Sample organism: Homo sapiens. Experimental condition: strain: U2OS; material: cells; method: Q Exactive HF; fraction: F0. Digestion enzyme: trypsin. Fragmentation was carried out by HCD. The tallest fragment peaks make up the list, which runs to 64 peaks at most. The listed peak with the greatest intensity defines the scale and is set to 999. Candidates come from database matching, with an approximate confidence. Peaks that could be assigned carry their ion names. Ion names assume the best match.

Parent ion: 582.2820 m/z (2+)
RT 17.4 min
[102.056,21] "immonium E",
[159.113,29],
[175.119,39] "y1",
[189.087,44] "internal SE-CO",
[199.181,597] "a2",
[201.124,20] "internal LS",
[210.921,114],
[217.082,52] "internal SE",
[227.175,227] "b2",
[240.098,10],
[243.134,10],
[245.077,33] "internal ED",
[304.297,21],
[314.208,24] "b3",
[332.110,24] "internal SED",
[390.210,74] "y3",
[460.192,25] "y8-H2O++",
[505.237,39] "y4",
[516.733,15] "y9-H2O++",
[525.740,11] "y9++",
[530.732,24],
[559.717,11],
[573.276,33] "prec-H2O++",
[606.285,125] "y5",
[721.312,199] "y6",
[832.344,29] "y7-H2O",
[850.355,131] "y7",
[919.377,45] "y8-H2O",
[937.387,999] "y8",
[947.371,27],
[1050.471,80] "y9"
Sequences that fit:
1) LLSEDTDSQR [near certain]
Mods: none
Precursor mass error: +2.4 ppm
Organism: Homo sapiens
Neutral mass: 1162.549 Da
Order not shown by the fragments: S8-Q9